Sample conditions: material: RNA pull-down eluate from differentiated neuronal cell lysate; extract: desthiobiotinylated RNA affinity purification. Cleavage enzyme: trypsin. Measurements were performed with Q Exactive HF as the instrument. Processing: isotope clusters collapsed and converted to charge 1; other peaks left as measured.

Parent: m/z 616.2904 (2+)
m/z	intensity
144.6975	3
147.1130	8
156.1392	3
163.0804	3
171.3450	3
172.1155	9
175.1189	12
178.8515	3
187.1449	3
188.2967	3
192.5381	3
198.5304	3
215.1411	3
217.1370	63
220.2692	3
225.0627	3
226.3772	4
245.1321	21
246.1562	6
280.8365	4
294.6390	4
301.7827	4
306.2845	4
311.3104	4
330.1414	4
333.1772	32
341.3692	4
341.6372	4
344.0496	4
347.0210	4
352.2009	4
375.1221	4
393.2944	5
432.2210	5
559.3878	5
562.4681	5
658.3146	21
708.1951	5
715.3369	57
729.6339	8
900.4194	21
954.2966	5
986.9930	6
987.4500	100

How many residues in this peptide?
It contains 12 residues.

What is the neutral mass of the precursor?
The expression (m/z − 1.00728) × 2 evaluates to 1230.566 Da.

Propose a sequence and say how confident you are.
MLSGQGPEGEAR
Assignment confidence: near certain
Not ruled out: n/a

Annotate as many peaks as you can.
[(175.1189, "y1"), (246.1562, "y2"), (432.2210, "y4"), (658.3146, "y6"), (715.3369, "y7"), (900.4194, "y9"), (987.4500, "y10"), (245.1321, "b2"), (217.1370, "a2"), (330.1414, "int SGQG")]